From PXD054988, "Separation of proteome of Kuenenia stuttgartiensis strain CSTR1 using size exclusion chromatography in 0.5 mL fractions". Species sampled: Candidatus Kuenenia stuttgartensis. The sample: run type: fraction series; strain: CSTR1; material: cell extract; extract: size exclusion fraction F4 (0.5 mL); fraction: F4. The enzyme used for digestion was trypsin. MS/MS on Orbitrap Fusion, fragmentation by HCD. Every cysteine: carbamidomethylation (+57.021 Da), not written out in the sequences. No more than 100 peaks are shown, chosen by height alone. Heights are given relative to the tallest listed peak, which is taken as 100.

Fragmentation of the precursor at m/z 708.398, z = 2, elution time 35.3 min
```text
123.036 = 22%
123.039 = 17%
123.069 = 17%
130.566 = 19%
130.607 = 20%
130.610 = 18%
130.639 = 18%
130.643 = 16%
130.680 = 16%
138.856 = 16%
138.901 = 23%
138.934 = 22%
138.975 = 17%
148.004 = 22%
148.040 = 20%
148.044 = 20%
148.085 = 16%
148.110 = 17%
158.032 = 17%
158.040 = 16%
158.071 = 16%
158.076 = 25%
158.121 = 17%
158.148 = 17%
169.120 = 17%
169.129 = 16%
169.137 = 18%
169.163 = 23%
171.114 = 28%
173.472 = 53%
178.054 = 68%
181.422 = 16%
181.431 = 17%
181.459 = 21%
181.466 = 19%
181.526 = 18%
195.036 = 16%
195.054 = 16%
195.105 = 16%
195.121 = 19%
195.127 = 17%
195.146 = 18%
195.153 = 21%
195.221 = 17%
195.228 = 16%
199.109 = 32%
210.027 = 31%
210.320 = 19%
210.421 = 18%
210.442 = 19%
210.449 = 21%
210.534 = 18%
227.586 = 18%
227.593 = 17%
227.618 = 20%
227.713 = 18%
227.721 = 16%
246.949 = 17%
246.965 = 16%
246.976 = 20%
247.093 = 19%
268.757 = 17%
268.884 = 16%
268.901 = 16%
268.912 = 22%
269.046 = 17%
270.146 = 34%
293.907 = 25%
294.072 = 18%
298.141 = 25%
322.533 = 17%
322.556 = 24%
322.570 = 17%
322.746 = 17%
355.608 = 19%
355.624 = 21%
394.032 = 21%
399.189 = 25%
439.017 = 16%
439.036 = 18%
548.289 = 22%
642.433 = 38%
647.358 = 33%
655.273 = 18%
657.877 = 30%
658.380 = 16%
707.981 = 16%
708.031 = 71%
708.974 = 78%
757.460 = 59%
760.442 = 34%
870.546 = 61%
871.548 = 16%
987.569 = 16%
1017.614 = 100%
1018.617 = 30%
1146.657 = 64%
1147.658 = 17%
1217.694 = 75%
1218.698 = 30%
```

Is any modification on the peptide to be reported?
None to report.

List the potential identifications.
TPAEFIDQLLLR
Estimated confidence: secure

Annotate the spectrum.
1017.614 → y8
1217.694 → y10
1146.657 → y9
870.546 → y7
757.460 → y6
642.433 → y5
270.146 → b3
199.109 → b2
657.877 → y11^2
1218.698 → y10 M+1
1018.617 → y8 M+1
171.114 → a2
298.141 → int(PAE)
399.189 → b4
1147.658 → y9 M+1
871.548 → y7 M+1
658.380 → y11^2 M+1